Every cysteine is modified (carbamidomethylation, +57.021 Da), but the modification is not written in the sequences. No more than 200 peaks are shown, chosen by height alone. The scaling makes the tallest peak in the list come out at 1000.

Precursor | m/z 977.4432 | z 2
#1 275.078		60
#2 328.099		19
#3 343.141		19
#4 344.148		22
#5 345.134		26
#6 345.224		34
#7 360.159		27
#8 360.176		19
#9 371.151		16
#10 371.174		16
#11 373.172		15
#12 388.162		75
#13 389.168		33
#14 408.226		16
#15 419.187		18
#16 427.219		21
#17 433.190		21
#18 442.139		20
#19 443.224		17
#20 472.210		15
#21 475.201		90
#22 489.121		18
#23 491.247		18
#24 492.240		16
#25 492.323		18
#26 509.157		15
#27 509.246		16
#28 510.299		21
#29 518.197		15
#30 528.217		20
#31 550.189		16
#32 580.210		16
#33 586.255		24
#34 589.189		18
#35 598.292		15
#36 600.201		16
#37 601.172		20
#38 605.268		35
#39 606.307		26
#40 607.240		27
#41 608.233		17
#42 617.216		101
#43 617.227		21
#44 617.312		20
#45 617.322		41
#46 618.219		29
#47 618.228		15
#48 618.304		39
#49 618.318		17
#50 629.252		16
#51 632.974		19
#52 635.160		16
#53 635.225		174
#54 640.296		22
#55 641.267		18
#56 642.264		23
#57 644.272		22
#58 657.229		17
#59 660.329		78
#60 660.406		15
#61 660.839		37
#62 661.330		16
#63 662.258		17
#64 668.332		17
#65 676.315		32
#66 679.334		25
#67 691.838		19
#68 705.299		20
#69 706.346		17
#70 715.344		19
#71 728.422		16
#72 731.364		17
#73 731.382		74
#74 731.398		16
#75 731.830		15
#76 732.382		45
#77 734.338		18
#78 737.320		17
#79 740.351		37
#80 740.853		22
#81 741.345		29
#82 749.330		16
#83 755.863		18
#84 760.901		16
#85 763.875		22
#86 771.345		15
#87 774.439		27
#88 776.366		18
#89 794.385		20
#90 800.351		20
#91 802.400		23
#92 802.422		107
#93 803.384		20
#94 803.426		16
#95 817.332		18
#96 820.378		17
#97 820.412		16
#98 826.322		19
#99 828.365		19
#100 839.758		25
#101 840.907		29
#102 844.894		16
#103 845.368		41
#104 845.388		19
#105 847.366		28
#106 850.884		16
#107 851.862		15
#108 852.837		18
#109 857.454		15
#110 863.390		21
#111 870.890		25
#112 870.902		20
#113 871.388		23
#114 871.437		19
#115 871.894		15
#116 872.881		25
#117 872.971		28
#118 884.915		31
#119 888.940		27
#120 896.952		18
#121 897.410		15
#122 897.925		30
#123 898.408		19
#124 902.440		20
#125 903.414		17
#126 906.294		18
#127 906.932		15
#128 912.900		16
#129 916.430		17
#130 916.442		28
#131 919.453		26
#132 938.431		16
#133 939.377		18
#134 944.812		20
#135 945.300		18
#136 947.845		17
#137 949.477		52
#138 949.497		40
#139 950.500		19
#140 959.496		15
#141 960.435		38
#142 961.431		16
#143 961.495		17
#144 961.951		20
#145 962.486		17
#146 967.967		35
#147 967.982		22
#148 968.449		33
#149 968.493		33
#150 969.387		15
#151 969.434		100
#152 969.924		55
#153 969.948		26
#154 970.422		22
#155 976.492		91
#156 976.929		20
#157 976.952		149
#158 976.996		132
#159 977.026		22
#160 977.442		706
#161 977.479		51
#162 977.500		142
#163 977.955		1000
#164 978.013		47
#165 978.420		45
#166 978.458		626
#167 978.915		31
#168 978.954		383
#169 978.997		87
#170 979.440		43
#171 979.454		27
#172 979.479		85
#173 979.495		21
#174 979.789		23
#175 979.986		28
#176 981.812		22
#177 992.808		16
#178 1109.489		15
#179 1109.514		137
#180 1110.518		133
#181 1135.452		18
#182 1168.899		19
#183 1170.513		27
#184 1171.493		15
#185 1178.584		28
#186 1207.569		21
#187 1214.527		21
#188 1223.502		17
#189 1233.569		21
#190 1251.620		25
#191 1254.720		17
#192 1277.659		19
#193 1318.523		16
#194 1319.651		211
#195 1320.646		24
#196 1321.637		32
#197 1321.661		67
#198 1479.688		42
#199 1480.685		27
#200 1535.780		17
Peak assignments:
| m/z | ion |
|---|---|
| 275.078 | b2+ |
| 345.224 | y3+ |
| 360.176 | a3+ |
| 371.174 | CPI internal |
| 388.162 | b3+ |
| 389.168 | b3+ iso1 |
| 475.201 | b4+ |
| 617.216 | b5-H2O+ |
| 635.225 | b5+ |
| 660.329 | y12++ |
| 731.382 | y7+ |
| 731.830 | y13-NH3++ |
| 732.382 | y7+ iso1 |
| 740.351 | y13++ |
| 740.853 | y13++ iso1 |
| 802.422 | y8+ |
| 803.426 | y8+ iso1 |
| 845.368 | b7+ |
| 897.410 | y16++ |
| 949.477 | y9+ |
| 968.449 | prec-H2O++ |
| 977.442 | prec++ |
| 1109.514 | y10+ |
| 1110.518 | y10+ iso1 |
| 1135.452 | b9-NH3+ |
| 1223.502 | b10+ |
| 1319.651 | y12+ |
| 1320.646 | y12+ iso1 |
| 1479.688 | y13+ |
| 1480.685 | y13+ iso1 |
Best hit: CNLSCPICFANSNALGR
How sure: 99%
Also possible: nothing close
PTMs: only the fixed ones
Calculated monoisotopic mass: 1952.8655 Da
Error: +3.2 ppm
Explained intensity: 28%
From protein: 7,8-dihydro-6-hydroxymethylpterin dimethyltransferase (NEF87_003027, A0ABY6HT98)
Position in protein: 115-131
Neutral mass: 1952.872 Da
Stretches of unproven order: P6-I7, N11-A14, L15-R17

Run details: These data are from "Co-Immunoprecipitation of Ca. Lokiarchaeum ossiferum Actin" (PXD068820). Biological source: Candidatus Lokiarchaeum ossiferum. Conditions of this sample: material: formaldehyde-crosslinked cell lysate; treatment: anti-Lokiactin antibody pull-down; extract: immunoprecipitation, on-bead digest. Digestion enzyme: trypsin. The experiment used timsTOF HT as its mass spectrometer.